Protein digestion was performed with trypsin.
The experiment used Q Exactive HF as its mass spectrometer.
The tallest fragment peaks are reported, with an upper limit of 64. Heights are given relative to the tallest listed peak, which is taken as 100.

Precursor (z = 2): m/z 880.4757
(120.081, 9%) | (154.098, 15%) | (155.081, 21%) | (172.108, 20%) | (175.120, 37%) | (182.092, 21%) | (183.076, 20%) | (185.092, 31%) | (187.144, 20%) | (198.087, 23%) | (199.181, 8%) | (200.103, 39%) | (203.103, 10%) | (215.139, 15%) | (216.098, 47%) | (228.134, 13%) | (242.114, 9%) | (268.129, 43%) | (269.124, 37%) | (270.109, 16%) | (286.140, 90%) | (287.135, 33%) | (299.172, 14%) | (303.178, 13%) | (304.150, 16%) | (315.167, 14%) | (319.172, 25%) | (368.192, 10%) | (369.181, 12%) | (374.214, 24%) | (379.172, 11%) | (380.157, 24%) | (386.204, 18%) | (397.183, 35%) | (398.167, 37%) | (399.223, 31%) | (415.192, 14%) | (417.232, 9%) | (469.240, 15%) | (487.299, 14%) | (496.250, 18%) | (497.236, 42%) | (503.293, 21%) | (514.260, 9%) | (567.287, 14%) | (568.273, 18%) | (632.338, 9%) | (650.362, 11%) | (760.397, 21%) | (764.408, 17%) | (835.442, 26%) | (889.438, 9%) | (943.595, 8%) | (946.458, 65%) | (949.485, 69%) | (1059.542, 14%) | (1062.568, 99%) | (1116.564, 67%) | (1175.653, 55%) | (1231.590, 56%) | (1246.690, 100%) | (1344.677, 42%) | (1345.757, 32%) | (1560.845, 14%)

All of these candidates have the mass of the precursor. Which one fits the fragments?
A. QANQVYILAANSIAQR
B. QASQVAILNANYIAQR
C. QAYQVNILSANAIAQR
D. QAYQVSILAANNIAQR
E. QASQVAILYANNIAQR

B - QASQVAILNANYIAQR. The number of matched b and y ions is 6 for A, 17 for B, 6 for C, 6 for D and 14 for E.

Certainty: confident, 99%
Peak identities: 172.108: a2; 175.120: y1; 182.092: b2-H2O; 183.076: b2-NH3; 198.087: int SQ-H2O; 200.103: b2; 216.098: int SQ; 228.134: int QV; 269.124: b3-H2O; 270.109: b3-NH3; 287.135: b3; 299.172: int QVA; 303.178: y2; 315.167: int SQV; 374.214: y3; 386.204: int ASQV; 397.183: b4-H2O; 398.167: b4-NH3; 415.192: b4; 487.299: y4; 496.250: b5-H2O; 497.236: b5-NH3; 514.260: b5; 567.287: b6-H2O; 568.273: b6-NH3; 650.362: y5; 764.408: y6; 835.442: y7; 949.485: y8; 1062.568: y9; 1175.653: y10; 1246.690: y11; 1345.757: y12; 1560.845: y14